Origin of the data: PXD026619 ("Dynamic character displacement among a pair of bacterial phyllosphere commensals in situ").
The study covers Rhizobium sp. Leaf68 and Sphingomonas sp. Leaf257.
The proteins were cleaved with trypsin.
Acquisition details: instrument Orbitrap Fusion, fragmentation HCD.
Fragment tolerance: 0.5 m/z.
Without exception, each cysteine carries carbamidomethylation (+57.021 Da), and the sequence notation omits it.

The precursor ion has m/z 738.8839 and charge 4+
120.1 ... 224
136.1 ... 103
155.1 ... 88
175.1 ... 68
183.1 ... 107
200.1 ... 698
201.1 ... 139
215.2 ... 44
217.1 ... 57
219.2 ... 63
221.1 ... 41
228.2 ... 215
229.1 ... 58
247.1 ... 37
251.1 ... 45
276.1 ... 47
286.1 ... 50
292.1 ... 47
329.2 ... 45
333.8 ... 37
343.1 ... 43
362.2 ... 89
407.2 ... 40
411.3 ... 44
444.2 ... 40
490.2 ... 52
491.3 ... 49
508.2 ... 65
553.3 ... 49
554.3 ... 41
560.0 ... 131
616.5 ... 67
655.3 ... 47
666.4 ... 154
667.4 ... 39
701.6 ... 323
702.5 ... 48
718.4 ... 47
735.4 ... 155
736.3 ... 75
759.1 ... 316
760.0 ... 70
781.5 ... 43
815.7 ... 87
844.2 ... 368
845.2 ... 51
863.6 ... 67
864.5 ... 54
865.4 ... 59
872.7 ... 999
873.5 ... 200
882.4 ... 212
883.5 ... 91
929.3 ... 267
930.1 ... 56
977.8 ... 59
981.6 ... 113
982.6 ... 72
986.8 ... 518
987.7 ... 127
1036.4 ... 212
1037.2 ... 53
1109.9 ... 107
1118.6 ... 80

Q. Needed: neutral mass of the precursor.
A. 2951.506 Da, from (m/z − 1.00728) × 4.

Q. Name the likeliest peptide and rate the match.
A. NITDYGAFVDLGGIDGLLHVTDLSYKR
Assignment confidence: confident, 99%

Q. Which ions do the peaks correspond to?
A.
175.1,y1 +R
553.3,y4 +SYK
666.4,y5 +L
333.8,y5^2
781.5,y6 +D
981.6,y8 +VT
1118.6,y9 +H
560.0,y9^2
616.5,y10^2 +L
701.6,y12^2 +GL
759.1,y13^2 +D
815.7,y14^2 +I
844.2,y15^2 +G
872.7,y16^2 +G
929.3,y17^2 +L
1109.9,y20^2 +FVD
228.2,b2 +NI
329.2,b3 +T
444.2,b4 +D
735.4,b7 +YGA
718.4,b7-NH3
200.1,a2
882.4,b8 or y7
986.8,y18^2 or b19^2
1036.4,y19^2 or b20^2
120.1,Imm-F
136.1,Imm-Y
667.4,y5 13C
736.3,b7 13C
982.6,y8 13C

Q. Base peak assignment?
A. The ion at m/z 872.7 is y16^2, corresponding to the last 16 residues (GGIDGLLHVTDLSYKR), charge 2+.

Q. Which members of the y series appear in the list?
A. y1, y4, y5, y6, y8, y9, y10, y12, y13, y14, y15, y16, y17 and y20.

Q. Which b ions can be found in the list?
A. b2, b3, b4 and b7.